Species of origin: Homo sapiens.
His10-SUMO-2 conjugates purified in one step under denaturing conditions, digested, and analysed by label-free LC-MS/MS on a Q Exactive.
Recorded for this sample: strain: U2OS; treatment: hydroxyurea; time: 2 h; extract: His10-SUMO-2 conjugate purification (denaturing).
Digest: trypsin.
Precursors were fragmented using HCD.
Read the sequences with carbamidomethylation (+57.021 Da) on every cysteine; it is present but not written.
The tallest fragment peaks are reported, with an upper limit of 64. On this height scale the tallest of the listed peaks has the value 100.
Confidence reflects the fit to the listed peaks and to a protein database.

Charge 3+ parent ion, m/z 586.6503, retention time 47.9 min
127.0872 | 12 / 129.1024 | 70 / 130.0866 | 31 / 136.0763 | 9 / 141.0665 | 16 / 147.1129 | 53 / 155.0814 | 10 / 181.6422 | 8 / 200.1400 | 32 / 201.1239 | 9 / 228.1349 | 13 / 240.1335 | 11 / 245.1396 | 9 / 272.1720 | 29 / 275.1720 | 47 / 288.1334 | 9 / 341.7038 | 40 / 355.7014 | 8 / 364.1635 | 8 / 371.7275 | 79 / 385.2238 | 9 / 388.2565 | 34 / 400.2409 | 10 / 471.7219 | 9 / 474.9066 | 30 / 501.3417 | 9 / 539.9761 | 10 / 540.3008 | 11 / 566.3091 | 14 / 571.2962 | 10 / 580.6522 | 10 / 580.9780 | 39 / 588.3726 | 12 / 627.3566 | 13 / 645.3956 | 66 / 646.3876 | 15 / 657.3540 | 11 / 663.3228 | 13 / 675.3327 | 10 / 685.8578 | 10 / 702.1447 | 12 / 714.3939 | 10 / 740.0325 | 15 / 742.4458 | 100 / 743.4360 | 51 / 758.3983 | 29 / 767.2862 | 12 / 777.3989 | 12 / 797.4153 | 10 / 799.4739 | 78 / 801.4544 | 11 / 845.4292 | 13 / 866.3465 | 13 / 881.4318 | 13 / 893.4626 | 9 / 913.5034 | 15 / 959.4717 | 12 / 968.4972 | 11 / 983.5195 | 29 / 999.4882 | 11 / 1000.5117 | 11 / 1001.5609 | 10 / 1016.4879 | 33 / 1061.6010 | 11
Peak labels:
* 127.09 = int. GP-CO
* 129.10 = y1-H2O
* 130.09 = y1-NH3
* 147.11 = y1
* 155.08 = int. GP
* 200.14 = y2-H2O
* 201.12 = y2-NH3
* 275.17 = y3
* 371.73 = y8^2
* 388.26 = y4
* 400.24 = y9^2
* 471.72 = b8-NH3^2
* 501.34 = y5
* 580.65 = precursor-H2O^3
* 580.98 = precursor-NH3^3
* 588.37 = y6
* 627.36 = b5
* 645.40 = y7
* 685.86 = b13^2
* 742.45 = y8
* 758.40 = b6
* 797.42 = b16-H2O^2
* 799.47 = y9
* 845.43 = b7
* 913.50 = y10
* 959.47 = b8
* 983.52 = y11-NH3
* 1016.49 = b9
Candidates, best first:
#1 (+43.01)-GKRELMSNGPGSIIGAK | confident, 99%
Modified residues: carbamylation on the N-terminus | Chemical formula: C73H128N24O24S | Theoretical neutral mass: 1756.9254 Da | Mass error: +2.1 ppm | Explained intensity: 64% | Bonds covered: 11 of 16 | Source protein: Zinc finger protein 608 (ZNF608, Q9ULD9) | Residues: 639-655